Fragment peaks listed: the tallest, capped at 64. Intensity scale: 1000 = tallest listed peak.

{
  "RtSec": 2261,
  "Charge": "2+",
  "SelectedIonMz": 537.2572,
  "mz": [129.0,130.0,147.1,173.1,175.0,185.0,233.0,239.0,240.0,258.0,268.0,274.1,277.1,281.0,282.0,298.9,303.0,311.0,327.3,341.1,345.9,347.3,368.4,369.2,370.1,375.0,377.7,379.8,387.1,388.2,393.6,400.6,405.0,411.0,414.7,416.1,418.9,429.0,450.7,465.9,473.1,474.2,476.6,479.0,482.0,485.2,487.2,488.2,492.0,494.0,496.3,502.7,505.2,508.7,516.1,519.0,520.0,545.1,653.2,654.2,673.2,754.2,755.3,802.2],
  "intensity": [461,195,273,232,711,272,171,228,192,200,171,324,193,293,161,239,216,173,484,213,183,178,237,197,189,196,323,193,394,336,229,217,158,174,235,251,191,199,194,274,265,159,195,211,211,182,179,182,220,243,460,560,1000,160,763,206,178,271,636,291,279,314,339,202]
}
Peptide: GDM[+15.9949]THELVR
Reliability: very high, 99%
PTMs: oxidation on M3; Molecular formula: C43H72N14O16S; Precursor mass error: +2.5 ppm; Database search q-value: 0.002; Protein: Tensin-1 (TNS1, Q9HBL0); Residues: 1621-1629; Neutral mass: 1072.500 Da; Stretches of unproven order: D2-M3
Interpreted peaks: y4 (516.1) | y1 (175.0) | y5 (653.2) | y5++ (327.3) | y3 (387.1) | y2 (274.1) | y6++ (377.7) | y6 (754.2) | y5 13C (654.2) | y8++ (508.7)

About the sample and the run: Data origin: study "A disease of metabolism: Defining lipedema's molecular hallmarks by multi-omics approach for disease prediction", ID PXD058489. The sample comes from Homo sapiens. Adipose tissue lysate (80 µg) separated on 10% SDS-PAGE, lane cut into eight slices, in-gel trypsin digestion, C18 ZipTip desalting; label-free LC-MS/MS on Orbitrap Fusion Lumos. The sample: run type: fraction series; material: subcutaneous adipose tissue; fraction: gel slice 1. Proteins were cut into peptides with trypsin. The measurements were made on Orbitrap Fusion Lumos. Fragment m/z values are accurate only to about 0.5.